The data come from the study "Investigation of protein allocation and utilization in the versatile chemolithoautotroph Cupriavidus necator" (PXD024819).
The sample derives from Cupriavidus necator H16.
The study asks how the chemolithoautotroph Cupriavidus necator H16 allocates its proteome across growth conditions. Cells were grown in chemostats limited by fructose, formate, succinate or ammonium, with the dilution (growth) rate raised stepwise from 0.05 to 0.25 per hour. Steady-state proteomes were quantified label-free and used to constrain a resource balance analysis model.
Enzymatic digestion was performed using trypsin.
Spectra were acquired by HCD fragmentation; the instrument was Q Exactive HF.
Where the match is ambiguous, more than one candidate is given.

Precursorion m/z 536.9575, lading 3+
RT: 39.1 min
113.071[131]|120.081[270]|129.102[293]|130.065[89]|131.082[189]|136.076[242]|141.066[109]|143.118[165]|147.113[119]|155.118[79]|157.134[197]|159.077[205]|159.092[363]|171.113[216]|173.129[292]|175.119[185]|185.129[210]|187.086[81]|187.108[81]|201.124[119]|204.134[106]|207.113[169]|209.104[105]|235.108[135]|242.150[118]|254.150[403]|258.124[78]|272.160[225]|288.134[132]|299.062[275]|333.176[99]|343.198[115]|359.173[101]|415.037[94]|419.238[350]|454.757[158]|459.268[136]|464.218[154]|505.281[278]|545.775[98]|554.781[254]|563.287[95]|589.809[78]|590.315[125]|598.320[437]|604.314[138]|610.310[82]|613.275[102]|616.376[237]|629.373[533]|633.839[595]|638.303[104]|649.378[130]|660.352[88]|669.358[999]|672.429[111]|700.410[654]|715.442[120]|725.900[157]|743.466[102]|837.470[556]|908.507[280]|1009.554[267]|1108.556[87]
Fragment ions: 175.12 is y1, 459.27 is y4, 629.37 is y6, 700.41 is y7, 837.47 is y8, 419.24 is y8^2+, 908.51 is y9, 454.76 is y9^2+, 1009.55 is y10, 505.28 is y10^2+, 598.32 is y11^2+, 633.84 is y12^2+, 669.36 is y13^2+, 725.90 is y14^2+, 159.08 is b2, 272.16 is b3, 343.20 is b4, 589.81 is y11-17^2+, 660.35 is y13-18^2+, 141.07 is b2-18, 254.15 is b3-18, 131.08 is a2, 143.12 is int GL-28, 157.13 is int IA-28, 171.11 is int GL, 173.13 is int SI-28, 185.13 is int IA, 201.12 is int SI, 209.10 is int AH, 242.15 is int AGL, 258.12 is int AW, 288.13 is int WT, 359.17 is int AWT, 159.09 is Imm-W
Peptide call: ASIAAWTAHAGLANVR
Confidence in the match: confident
Chemical formula: C71H113N23O20
Monoisotopic mass: 1607.8532 Da
Bond coverage: 11 of 15
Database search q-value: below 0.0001
From protein: DUF938 domain-containing protein (H16_B2396, Q0JYJ6)
Species: Cupriavidus necator
Observed mass: 1607.851 Da
Stretches of unproven order: A1-S2, G11-L12, A13-V15